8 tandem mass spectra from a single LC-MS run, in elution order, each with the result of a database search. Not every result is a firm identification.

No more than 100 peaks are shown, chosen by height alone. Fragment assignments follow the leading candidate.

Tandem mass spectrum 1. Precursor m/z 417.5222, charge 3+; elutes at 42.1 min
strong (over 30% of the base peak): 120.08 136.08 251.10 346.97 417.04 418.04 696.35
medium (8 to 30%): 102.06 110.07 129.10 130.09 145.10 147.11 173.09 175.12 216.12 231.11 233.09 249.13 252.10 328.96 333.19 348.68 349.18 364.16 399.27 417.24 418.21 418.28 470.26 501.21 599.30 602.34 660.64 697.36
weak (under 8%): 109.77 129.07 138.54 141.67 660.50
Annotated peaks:
* 251.10 = a2
* 120.08 = imm F
* 136.08 = imm Y
* 696.35 = y5
* 129.10 = y1-H2O
* 348.68 = y5^2+
* 130.09 = y1-NH3
* 110.07 = imm H
* 697.36 = y5 isotope
* 349.18 = y5^2+ isotope
* 147.11 = y1
* 470.26 = y3
* 102.06 = imm E
* 333.19 = y2
* 364.16 = internal-PEH
* 252.10 = a2 isotope
* 599.30 = y4
Leading candidate: DYEFPEHWK (fairly confident)
Protein match: Small ribosomal subunit protein mS35 (RSM24, Q03976)
Position in protein: 291-299

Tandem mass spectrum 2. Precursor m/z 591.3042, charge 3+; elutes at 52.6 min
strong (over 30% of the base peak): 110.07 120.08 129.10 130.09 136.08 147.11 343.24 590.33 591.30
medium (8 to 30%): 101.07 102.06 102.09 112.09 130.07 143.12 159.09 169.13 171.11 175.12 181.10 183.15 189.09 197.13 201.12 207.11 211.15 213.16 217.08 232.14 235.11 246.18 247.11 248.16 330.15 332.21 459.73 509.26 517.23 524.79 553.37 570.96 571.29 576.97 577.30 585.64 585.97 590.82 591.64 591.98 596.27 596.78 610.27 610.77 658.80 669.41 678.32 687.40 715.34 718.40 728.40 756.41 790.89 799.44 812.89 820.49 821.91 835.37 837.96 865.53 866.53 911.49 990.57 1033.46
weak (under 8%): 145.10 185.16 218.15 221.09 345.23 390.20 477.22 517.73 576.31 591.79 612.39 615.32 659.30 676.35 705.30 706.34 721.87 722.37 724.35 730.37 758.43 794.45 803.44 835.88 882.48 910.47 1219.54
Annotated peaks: -
Leading candidate: unassigned

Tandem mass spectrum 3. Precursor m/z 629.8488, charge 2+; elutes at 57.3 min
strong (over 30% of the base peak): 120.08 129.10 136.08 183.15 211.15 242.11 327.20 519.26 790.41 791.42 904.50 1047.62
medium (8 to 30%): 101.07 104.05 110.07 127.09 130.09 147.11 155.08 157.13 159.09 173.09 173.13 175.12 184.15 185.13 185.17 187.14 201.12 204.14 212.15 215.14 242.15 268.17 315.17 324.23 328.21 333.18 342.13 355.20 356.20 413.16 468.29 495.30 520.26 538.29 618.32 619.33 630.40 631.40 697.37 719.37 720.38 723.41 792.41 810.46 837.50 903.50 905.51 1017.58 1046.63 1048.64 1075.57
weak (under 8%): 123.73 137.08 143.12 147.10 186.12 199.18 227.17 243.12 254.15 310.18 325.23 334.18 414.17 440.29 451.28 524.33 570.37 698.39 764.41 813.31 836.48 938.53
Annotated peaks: -
Leading candidate: unknown

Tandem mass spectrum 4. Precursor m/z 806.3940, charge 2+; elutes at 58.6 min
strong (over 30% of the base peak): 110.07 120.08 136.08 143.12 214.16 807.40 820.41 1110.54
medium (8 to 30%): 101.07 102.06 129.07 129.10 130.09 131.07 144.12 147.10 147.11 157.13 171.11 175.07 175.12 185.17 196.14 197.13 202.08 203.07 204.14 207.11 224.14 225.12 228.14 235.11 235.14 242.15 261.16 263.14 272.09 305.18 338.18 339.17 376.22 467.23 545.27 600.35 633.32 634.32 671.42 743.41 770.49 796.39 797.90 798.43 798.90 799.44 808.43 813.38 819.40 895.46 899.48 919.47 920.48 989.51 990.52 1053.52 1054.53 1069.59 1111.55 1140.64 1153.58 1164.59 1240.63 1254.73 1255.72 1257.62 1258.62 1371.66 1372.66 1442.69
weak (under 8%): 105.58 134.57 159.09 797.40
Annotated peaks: -
Leading candidate: unidentified

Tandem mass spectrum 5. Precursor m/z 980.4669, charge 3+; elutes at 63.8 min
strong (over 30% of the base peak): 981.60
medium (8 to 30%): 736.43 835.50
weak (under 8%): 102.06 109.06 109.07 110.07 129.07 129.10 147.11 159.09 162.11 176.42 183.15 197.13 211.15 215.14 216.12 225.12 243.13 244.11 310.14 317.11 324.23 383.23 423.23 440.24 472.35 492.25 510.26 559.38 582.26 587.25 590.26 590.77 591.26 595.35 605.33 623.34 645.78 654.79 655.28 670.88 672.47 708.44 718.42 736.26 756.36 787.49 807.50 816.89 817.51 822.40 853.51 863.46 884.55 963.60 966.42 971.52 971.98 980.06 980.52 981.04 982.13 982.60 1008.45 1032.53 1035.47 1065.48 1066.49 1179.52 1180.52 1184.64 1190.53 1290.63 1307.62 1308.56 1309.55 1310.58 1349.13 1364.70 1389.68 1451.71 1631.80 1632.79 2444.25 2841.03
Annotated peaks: -
Leading candidate: no reliable match

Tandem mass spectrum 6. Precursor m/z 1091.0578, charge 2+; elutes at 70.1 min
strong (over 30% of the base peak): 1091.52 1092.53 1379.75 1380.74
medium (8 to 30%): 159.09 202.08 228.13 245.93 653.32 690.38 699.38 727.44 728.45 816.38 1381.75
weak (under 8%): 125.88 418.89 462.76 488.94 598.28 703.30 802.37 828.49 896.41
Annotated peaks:
* 1380.74 = y12 isotope
* 1379.75 = y12
* 727.44 = y6
* 1381.75 = y12 2nd isotope
* 159.09 = imm W
* 228.13 = b2
* 690.38 = y12^2+
* 728.45 = y6 isotope
* 653.32 = internal-PPDIET
* 202.08 = internal-NS
* 703.30 = b6
* 828.49 = y7
* 802.37 = b7
Leading candidate: INSDWSVPPDIETPQEILK (fairly confident)
Protein match: Ribosome-releasing factor 2, mitochondrial (MEF2, P39677)
Position in protein: 646-664

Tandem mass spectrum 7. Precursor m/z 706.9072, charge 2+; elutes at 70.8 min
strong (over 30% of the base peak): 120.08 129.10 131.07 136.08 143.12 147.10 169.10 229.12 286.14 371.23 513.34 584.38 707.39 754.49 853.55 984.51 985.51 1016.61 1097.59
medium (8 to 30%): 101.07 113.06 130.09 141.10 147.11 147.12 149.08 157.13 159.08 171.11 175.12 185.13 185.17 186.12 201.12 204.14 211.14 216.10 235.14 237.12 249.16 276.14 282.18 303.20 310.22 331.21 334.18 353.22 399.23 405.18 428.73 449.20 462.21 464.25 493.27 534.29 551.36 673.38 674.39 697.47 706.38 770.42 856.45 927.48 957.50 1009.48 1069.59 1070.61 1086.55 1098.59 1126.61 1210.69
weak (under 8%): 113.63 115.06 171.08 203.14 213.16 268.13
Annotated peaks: -
Leading candidate: none found

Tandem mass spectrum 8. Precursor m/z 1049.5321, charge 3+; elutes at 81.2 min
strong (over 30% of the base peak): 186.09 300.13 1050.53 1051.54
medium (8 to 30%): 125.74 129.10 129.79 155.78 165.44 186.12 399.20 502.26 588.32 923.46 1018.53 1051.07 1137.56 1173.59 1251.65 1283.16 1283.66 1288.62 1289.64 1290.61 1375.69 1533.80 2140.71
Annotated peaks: -
Leading candidate: no confident match

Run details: Biological source: Saccharomyces cerevisiae. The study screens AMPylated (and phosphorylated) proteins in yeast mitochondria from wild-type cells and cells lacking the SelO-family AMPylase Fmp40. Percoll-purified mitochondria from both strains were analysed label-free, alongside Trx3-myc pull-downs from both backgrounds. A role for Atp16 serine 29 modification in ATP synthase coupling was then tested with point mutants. Digestion of the proteins employed trypsin. Precursors were fragmented using HCD.